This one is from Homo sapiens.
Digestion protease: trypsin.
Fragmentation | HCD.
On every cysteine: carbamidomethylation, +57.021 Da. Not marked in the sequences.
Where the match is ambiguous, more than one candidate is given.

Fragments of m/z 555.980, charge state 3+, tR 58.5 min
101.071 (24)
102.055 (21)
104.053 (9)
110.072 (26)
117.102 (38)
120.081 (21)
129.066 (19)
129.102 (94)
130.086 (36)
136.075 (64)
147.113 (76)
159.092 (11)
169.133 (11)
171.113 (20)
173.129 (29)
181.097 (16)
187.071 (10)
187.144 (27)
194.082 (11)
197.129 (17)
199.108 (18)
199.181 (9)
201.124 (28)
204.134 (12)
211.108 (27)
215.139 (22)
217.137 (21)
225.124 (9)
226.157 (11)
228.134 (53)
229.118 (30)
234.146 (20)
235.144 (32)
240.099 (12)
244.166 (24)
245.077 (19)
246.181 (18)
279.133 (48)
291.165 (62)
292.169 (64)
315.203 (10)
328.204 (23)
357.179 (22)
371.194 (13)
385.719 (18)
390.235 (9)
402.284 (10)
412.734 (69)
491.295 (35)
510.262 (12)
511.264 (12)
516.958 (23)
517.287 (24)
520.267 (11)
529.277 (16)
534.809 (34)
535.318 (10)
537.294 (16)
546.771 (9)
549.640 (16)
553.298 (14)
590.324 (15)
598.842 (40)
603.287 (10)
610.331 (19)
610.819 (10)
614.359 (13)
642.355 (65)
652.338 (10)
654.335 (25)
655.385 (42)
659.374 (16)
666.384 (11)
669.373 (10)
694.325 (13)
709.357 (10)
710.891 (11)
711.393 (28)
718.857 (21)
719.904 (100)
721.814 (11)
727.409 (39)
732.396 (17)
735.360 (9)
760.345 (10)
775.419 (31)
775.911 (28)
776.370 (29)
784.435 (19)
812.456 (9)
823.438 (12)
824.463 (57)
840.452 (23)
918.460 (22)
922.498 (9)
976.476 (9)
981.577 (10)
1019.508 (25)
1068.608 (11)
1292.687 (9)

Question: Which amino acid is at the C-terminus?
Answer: Lysine, symbol K.

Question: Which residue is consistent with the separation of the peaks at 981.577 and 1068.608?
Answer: The spacing comes out at 87.031. That corresponds to serine (S), residue mass 87.032.

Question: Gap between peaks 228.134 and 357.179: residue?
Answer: The residue matching the gap of 129.045 is glutamate (E), residue mass 129.043.

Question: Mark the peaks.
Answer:
147.113 → y1 +K
246.181 → y2 +V
173.129 → y3++ +V
981.577 → y9
491.295 → y9++
1068.608 → y10 +S
534.809 → y10++
598.842 → y11++ +Q
655.385 → y12++ +L
719.904 → y13++ +E
228.134 → b2 +VQ
357.179 → b3 +E
710.891 → b13++
129.102 → y1-H2O
130.086 → y1-NH3
614.359 → y6-NH3
590.324 → y11-NH3++
711.393 → y13-NH3++
775.419 → y14-NH3++
211.108 → b2-NH3
652.338 → b12-H2O++
371.194 → int QEL
101.071 → immonium Q
102.055 → immonium E

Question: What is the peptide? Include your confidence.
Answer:
#1 VQELQSPPRASQVVK	secure, 99%
Likely also present: IDESSLTGESDQVRK, charge 3, m/z 555.28; its peaks: b2 229.118, y3 402.284, y6 732.396, y8 918.460, y9 1019.508